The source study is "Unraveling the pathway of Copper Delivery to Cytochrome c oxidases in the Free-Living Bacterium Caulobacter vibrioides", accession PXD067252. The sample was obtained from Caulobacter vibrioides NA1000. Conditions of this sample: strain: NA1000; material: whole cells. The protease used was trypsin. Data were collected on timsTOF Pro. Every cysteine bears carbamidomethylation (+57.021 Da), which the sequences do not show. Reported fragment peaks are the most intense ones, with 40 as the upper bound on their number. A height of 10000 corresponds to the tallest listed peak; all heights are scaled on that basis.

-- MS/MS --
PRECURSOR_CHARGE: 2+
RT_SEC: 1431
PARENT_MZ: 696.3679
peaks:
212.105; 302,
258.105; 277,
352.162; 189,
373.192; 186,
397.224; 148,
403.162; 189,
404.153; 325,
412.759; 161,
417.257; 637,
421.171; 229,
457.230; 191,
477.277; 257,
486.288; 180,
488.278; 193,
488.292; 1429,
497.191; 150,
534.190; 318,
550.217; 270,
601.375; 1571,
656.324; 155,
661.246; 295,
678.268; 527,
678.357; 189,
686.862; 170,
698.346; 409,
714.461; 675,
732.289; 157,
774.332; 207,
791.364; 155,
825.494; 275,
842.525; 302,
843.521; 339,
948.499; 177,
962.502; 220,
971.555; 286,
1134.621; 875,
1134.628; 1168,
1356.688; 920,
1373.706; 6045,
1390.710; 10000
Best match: QEYEQLIAKNR, 99%
Chemical formula: C60H98N18O20; Theoretical neutral mass: 1390.7205 Da; Error: +0.6 ppm; Matched intensity: 30%; Bond coverage: 7 of 10; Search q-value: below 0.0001; Protein: Keratin, type I cytoskeletal 9 (KRT9, P35527); Precursor neutral mass: 1390.721 Da
Peak assignments: b2 (258.11), b3-18 (403.16), b3-17 (404.15), y3 (417.26), b3 (421.17), y8-18^2+ (477.28), y8^2+ (486.29), y4 (488.29), b4 (550.22), y5 (601.38), b5-17 (661.25), b5 (678.27), y6 (714.46), b6-17 (774.33), b6 (791.36), y7-17 (825.49), y7 (842.53), y8 (971.56), y9 (1134.63)